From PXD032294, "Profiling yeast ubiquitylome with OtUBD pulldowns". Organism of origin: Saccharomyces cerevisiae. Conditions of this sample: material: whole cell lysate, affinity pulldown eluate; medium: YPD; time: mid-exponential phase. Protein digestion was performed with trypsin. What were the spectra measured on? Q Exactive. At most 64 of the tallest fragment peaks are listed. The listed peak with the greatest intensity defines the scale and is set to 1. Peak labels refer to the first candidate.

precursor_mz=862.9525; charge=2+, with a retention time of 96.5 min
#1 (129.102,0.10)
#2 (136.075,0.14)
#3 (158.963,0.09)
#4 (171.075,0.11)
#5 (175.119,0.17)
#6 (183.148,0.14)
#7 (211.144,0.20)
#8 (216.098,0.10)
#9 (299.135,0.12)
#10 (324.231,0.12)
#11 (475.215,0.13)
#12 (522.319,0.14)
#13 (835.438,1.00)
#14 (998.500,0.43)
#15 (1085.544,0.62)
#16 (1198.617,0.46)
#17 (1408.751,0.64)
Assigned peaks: immonium Y = 136.075, b2-H2O+ = 171.075, y1+ = 175.119, int(PL-CO) = 183.148, int(PL) = 211.144, b3-H2O+ = 299.135, y4+ = 522.319, y7+ = 835.438, y8+ = 998.500, y9+ = 1085.544, y10+ = 1198.617, y12+ = 1408.751
Putative peptide: STQPLLSYPESPIHR 0.99
Mods: none
Elemental formula: C77H121N21O24
Precursor mass error: +0.6 ppm
Explained intensity: 89%
Bond coverage: 7 of 14
From protein: Bud site selection protein 4 (BUD4, P47136)
Residues: 157-171
Order not fixed by the main ion series: S1-Q3, P4-L5, P9-S11, P12-H14